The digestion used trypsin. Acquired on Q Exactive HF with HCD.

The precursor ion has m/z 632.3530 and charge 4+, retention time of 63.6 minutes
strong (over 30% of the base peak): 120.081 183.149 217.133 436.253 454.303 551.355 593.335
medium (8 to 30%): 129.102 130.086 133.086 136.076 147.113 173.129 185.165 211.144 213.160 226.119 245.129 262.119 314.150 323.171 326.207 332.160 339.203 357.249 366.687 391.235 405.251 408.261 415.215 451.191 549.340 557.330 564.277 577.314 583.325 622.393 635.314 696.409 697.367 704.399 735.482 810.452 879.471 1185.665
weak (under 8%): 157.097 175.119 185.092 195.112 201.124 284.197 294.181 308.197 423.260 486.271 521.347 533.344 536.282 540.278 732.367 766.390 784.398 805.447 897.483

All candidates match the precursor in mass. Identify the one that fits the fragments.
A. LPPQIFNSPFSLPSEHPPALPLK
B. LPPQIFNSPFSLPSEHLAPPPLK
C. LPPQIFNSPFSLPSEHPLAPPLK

Answer: B
The number of matched b and y ions is 12 for A, 15 for B and 13 for C.

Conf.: confident, 98%
Labelled peaks: 120.081 [immonium F], 129.102 [y1-H2O+], 130.086 [y1-NH3+], 147.113 [y1+], 157.097 [internal SP-CO], 173.129 [internal SL-CO], 183.149 [a2+], 185.092 [internal SP], 195.112 [internal PP], 201.124 [internal SL], 211.144 [b2+], 217.133 [internal PF-CO], 226.119 [internal PQ], 245.129 [internal PF], 262.119 [internal FN], 308.197 [b3+], 314.150 [internal SPF-H2O], 323.171 [internal PPQ], 332.160 [internal SPF], 339.203 [internal PQI], 357.249 [y3+], 405.251 [internal PPPL], 408.261 [a4+], 436.253 [b4+], 451.191 [internal PSEH], 454.303 [y4+], 486.271 [internal PQIF], 521.347 [a5+], 549.340 [b5+], 551.355 [y5+], 564.277 [internal PSEHL], 583.325 [internal PPQIF], 593.335 [y11++], 622.393 [y6+], 635.314 [internal PSEHLA], 696.409 [b6+], 697.367 [internal PPQIFN], 735.482 [y7+], 810.452 [b7+], 879.471 [b8-H2O+], 897.483 [b8+], 1185.665 [y11+]